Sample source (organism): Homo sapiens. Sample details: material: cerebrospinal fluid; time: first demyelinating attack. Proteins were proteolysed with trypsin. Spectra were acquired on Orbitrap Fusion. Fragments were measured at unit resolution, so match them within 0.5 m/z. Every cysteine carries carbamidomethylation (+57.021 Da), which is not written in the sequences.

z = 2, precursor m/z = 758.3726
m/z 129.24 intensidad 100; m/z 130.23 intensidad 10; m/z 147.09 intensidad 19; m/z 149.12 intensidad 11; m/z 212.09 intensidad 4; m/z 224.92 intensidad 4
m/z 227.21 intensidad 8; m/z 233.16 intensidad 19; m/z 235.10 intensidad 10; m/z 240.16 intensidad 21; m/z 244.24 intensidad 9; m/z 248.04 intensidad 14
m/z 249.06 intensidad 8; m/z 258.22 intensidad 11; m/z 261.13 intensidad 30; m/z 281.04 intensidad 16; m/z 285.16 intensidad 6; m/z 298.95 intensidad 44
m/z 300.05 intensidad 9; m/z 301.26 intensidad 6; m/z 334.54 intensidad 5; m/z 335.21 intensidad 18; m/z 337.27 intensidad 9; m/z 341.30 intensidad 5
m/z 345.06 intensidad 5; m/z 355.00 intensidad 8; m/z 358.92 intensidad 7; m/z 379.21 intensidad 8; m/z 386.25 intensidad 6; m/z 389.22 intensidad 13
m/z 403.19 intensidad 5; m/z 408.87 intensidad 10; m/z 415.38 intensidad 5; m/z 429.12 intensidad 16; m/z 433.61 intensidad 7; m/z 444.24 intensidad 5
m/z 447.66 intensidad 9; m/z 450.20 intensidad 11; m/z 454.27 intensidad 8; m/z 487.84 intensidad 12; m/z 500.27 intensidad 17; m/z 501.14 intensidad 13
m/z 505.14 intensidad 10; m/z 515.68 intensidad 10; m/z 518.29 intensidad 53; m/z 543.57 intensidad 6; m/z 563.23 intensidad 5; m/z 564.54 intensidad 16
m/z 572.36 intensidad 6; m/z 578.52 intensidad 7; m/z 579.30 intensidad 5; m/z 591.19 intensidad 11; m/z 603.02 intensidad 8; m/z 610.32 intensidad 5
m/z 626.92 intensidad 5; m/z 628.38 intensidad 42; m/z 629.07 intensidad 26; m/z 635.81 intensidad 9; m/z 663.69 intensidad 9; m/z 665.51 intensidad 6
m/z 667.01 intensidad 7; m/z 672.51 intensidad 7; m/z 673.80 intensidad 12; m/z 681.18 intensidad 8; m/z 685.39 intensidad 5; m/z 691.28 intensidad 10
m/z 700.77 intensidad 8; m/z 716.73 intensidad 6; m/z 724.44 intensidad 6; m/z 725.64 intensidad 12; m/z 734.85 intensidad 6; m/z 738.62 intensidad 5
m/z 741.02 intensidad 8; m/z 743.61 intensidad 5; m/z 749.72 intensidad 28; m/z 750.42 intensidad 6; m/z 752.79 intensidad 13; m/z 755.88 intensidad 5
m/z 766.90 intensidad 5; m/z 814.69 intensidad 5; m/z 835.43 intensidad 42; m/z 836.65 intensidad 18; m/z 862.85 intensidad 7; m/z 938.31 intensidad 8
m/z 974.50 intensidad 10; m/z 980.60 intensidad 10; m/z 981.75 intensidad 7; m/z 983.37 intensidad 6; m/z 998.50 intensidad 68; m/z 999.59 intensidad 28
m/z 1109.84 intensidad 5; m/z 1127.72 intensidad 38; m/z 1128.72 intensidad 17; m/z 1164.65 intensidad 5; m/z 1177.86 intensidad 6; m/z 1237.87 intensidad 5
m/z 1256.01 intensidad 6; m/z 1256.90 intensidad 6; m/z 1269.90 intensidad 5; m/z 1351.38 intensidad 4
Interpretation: MEKEYGSLKDSTK
Certainty: firm
PTMs: none
Elemental formula: C64H106N16O24S
Calculated monoisotopic mass: 1514.7287 Da
Intensity explained: 48%
Cleavages seen: 10 of 12
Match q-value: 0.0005
Protein match: Secretogranin-3 (SCG3, Q8WXD2)
Location: 376-388
Protein's organism: Homo sapiens
Neutral mass: 1514.731 Da
Residues whose order the peaks leave open: M1-E2, G6-S7
Matched peaks: y1-H2O = 129.24 | y1 = 147.09 | a2 = 233.16 | y2 = 248.04 | b2 = 261.13 | y3 = 335.21 | b3 = 389.22 | y4 = 450.20 | b4-H2O = 500.27 | b4 = 518.29 | y10(2+) = 564.54 | y11(2+) = 628.38 | b5 = 681.18 | y6 = 691.28 | p-H2O(2+) = 749.72 | y8 = 835.43 | b8 = 938.31 | y9 = 998.50 | y9 M+1 = 999.59 | y10 = 1127.72 | y10 M+1 = 1128.72 | b10-NH3 = 1164.65